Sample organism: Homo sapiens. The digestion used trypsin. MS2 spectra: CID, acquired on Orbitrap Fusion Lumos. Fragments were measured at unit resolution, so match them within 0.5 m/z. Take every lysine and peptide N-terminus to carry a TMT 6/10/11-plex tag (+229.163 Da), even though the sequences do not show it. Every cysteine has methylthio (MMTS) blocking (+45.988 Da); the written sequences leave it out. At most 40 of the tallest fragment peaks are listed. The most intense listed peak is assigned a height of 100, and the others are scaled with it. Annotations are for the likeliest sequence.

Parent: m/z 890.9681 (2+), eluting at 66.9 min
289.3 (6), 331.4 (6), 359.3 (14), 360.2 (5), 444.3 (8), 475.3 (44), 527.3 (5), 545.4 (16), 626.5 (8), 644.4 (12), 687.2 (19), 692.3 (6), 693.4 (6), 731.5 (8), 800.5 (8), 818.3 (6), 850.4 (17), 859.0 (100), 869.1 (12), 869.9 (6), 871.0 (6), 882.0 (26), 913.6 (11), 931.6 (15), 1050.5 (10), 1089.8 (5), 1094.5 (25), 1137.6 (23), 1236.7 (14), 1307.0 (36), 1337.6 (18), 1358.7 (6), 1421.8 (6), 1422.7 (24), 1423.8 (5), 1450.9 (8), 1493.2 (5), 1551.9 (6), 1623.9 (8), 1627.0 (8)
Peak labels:
y3 +GGR: 289.3
y5 +GE: 475.3
y7 +PD: 687.2
y8 +Y: 850.4
y10 +SL: 1050.5
y11 +S: 1137.6
y12 +V: 1236.7
y13 +T: 1337.6
y14 +I: 1450.9
b1 +T: 331.4
b2 +I: 444.3
b3 +T: 545.4
b4 +V: 644.4
b5 +S: 731.5
b7 +SL: 931.6
b8 +Y: 1094.5
b10 +PD: 1307.0
b3-H2O: 527.3
b4-H2O: 626.5
b6-H2O: 800.5
b7-H2O: 913.6
parent-H2O²⁺: 882.0
Interpretation: TITVSSLYPDGEGGR
Match probability: 99%
Other possibilities: none in contention
Elemental formula: C74[13C]4H126N19[15N]O27
Monoisotopic mass: 1779.9206 Da
Precursor error: +0.6 ppm
Explained intensity: 60%
Backbone bonds with an ion: 9 of 14
Protein match: Collagen alpha-1(XII) chain (COL12A1, Q99715)
Species: Homo sapiens
Neutral mass: 1779.922 Da